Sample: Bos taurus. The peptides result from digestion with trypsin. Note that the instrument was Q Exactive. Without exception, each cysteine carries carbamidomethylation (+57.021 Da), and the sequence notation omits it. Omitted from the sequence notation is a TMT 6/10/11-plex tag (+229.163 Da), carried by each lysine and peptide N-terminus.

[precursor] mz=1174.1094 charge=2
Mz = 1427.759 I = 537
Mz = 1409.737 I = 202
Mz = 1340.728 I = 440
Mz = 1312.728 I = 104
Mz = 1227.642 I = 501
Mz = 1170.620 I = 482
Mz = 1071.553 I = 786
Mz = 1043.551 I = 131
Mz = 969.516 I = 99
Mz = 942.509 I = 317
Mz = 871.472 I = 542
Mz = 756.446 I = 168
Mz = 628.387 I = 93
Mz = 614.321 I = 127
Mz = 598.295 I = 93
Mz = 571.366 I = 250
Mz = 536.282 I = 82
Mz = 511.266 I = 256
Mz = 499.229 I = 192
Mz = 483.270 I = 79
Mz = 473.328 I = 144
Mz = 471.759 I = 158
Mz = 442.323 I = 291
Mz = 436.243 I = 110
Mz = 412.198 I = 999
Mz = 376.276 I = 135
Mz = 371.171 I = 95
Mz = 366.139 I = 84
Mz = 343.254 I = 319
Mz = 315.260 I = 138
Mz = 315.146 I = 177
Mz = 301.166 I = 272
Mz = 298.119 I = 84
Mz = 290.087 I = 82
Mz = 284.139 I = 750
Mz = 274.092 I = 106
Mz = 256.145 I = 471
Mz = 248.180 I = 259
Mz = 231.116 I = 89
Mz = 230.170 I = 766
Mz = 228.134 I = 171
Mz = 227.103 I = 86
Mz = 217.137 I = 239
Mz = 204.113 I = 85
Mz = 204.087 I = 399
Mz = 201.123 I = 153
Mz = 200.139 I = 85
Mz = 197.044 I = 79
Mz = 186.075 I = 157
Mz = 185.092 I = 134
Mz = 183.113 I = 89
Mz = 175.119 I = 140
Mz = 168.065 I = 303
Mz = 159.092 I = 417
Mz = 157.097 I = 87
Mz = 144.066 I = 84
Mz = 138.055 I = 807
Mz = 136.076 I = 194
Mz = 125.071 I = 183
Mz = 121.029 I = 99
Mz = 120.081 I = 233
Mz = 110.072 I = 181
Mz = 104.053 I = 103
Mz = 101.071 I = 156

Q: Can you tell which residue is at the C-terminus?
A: F, phenylalanine.

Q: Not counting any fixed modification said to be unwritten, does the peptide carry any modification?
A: None to report.

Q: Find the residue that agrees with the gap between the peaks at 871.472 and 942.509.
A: A residue mass of 71.037, that of alanine (A), matches the observed gap of 71.037.

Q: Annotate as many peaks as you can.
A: 343.25 b1 +I; 442.32 b2 +V; 571.37 b3 +E; 628.39 b4 +G; 756.45 b5 +Q; 871.47 b6 +D; 942.51 b7 +A; 1071.55 b8 +E; 1170.62 b9 +V; 1227.64 b10 +G; 1340.73 b11 +L; 1427.76 b12 +S; 1409.74 b12-H2O; 315.26 a1; 1043.55 a8; 1312.73 a11; 371.17 int SPW; 412.20 int PWQ; 499.23 int SPWQ; 511.27 int PWQV; 101.07 immonium Q; 104.05 immonium M; 120.08 immonium F; 159.09 immonium W; 230.17 whole tag

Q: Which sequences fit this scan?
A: IVEGQDAEVGLSPWQVMLF
Est. probability: 99%

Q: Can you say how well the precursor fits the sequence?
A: The calculated m/z is 1174.1139, so the error is -3.8 ppm.

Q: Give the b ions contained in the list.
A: b1, b2, b3, b4, b5, b6, b7, b8, b9, b10, b11 and b12.